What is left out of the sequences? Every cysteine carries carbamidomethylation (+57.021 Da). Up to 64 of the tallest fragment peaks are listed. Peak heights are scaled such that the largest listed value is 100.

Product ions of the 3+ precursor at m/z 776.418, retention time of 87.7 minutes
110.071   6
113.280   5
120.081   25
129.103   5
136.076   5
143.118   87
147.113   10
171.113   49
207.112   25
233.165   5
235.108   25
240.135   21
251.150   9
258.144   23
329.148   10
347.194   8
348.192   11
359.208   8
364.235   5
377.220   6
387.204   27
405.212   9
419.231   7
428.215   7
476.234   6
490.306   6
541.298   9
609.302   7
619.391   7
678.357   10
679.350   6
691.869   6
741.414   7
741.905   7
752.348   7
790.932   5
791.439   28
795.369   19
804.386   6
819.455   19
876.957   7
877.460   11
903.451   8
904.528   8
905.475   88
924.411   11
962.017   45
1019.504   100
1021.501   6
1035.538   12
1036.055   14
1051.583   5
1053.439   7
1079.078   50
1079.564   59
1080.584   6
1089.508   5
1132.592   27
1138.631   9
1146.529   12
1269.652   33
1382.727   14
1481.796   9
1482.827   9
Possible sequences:
  AVSFIGN(+0.98)GVVIHLPGLFEEAEK (98%)
Modified residues: deamidation on N7 | Chemical formula: C108H167N25O32 | Calculated mass: 2326.2209 Da | Share of listed intensity explained: 73% | Cleavages seen: 16 of 21 | Protein: Adenylosuccinate synthetase isozyme 1 (Adss1, P28650) | Taxon: Mus musculus
Fragment ions:
110.071   6 "imm. H"
113.280   5 "?"
120.081   25 "imm. F"
129.103   5 "y1-18"
136.076   5 "?"
143.118   87 "a2"
147.113   10 "y1"
171.113   49 "b2"
207.112   25 "internal-SF-28"
233.165   5 "?"
235.108   25 "internal-SF"
240.135   21 "b3-18"
251.150   9 "internal-IH"
258.144   23 "b3"
329.148   10 "internal-GN(+0.98)GV"
347.194   8 "y3"
348.192   11 "internal-SFI"
359.208   8 "?"
364.235   5 "internal-IHL"
377.220   6 "a4"
387.204   27 "b4-18"
405.212   9 "b4"
419.231   7 "?"
428.215   7 "?"
476.234   6 "y4"
490.306   6 "?"
541.298   9 "?"
609.302   7 "?"
619.391   7 "?"
678.357   10 "?"
679.350   6 "?"
691.869   6 "y12^2"
741.414   7 "y13^2"
741.905   7 "?"
752.348   7 "y6"
790.932   5 "y14^2"
791.439   28 "?"
795.369   19 "?"
804.386   6 "?"
819.455   19 "y15^2"
876.957   7 "y16^2"
877.460   11 "y16^2+i"
903.451   8 "?"
904.528   8 "?"
905.475   88 "y17^2"
924.411   11 "?"
962.017   45 "y18^2"
1019.504   100 "y9"
1021.501   6 "?"
1035.538   12 "y19^2"
1036.055   14 "?"
1051.583   5 "?"
1053.439   7 "?"
1079.078   50 "y20^2"
1079.564   59 "?"
1080.584   6 "?"
1089.508   5 "?"
1132.592   27 "y10"
1138.631   9 "?"
1146.529   12 "?"
1269.652   33 "y11"
1382.727   14 "y12"
1481.796   9 "y13"
1482.827   9 "?"

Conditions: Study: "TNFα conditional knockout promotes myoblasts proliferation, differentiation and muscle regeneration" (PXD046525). This sample is of Mus musculus origin. Conditions of this sample: material: primary myoblasts; genotype: floxed control (Tnf flox); time: 2 days differentiation; extract: cytoplasmic protein fraction. Protease for the digest: trypsin. Spectra were acquired by HCD fragmentation; the instrument was Orbitrap Exploris 480.